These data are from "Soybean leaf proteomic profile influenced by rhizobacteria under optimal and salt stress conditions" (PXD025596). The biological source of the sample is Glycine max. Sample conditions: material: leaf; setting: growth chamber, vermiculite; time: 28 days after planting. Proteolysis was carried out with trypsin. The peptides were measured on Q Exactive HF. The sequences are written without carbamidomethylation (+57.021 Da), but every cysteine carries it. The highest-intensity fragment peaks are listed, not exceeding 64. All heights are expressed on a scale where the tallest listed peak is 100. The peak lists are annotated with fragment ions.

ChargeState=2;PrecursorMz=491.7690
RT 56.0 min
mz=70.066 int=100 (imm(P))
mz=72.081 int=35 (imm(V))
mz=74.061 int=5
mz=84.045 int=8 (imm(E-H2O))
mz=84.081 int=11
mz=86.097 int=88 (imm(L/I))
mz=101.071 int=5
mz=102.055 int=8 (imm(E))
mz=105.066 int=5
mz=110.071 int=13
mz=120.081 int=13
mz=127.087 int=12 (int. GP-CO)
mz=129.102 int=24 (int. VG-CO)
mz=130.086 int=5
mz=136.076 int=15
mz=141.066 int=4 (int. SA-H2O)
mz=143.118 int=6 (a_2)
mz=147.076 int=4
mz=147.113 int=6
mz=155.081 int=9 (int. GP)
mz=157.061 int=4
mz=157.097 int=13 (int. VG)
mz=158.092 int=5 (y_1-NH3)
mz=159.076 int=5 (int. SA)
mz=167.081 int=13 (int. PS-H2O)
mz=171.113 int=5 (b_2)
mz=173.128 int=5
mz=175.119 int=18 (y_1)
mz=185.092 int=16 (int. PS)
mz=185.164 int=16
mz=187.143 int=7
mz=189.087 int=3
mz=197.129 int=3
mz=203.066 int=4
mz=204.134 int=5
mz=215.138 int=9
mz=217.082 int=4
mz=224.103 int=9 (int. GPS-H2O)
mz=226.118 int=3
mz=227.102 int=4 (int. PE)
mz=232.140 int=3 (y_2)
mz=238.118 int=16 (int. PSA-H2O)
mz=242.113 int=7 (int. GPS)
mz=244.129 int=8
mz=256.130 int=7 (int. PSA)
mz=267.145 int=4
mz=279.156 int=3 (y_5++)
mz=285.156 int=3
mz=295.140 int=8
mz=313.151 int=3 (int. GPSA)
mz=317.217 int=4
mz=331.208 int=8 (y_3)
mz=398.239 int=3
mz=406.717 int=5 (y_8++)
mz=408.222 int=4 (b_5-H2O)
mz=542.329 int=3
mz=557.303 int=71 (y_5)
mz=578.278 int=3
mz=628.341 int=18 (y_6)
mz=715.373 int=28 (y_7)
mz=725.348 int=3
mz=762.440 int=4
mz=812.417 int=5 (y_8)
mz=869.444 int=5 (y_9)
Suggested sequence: LGPSAPEVGR
Probability correct: 99%
Not ruled out: none in contention
Modifications: none
Formula: C42H71N13O14
Theoretical neutral mass: 981.5243 Da
Residues whose order the peaks leave open: P6-E7